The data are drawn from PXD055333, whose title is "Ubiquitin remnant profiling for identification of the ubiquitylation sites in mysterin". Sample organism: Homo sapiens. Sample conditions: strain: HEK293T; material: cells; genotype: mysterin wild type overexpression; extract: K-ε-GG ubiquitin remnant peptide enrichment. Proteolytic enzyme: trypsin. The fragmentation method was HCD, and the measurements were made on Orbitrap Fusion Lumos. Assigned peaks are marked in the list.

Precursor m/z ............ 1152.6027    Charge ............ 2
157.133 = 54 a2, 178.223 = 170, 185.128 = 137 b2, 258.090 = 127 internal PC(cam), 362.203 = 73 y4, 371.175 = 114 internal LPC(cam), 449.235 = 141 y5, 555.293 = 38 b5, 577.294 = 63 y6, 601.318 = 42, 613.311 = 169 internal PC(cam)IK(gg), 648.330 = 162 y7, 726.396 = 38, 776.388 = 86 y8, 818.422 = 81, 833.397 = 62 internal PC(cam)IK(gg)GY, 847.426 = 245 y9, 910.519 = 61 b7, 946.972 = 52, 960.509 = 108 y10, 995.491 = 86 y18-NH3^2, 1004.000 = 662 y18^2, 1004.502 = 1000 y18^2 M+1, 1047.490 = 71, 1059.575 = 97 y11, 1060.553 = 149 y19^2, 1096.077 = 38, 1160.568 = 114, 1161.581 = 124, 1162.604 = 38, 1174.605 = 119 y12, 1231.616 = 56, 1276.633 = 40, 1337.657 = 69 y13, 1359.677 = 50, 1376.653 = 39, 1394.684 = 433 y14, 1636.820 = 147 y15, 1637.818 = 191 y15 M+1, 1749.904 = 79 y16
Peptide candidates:
- AILPC(cam)IK(gg)GYDVIAQAQSGTGK (confidence 50%)
- AIIPC(cam)IK(gg)GYDVIAQAQSGTGK (confidence 50%)
These differ only by I and L, which have the same mass.
Precursor neutral mass: 2303.191 Da